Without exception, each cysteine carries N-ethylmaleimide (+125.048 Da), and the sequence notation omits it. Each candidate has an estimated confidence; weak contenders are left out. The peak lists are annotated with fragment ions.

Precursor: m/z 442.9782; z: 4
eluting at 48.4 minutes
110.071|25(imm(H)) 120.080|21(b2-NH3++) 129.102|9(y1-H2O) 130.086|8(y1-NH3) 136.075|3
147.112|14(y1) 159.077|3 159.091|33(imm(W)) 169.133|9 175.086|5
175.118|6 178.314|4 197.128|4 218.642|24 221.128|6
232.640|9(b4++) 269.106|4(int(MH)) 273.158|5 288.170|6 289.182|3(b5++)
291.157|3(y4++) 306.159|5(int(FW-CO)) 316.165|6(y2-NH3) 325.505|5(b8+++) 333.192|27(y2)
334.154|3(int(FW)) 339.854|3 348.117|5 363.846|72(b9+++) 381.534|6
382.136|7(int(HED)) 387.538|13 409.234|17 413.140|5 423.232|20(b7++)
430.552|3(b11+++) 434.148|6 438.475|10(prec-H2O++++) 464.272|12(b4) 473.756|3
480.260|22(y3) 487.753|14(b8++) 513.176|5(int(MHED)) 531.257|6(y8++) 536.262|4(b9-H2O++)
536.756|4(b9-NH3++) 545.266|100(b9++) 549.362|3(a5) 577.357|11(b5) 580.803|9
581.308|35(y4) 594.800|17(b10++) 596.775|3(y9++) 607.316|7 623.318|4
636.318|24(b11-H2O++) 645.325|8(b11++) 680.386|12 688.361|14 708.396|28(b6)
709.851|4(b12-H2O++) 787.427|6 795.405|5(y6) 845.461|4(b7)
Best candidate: VRAHLMHEDVTFWK - confident
Mods: none
Elemental formula: C81H121N23O20S
Calculated monoisotopic mass: 1767.8879 Da
Error: -2.4 ppm
Cleavages seen: 10 of 13
Precursor neutral mass: 1767.884 Da

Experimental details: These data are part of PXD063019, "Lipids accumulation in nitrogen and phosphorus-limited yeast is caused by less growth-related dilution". Species in the dataset: Yarrowia lipolytica and Rhodotorula toruloides. The proteins were cleaved with trypsin. Spectra were acquired by HCD fragmentation.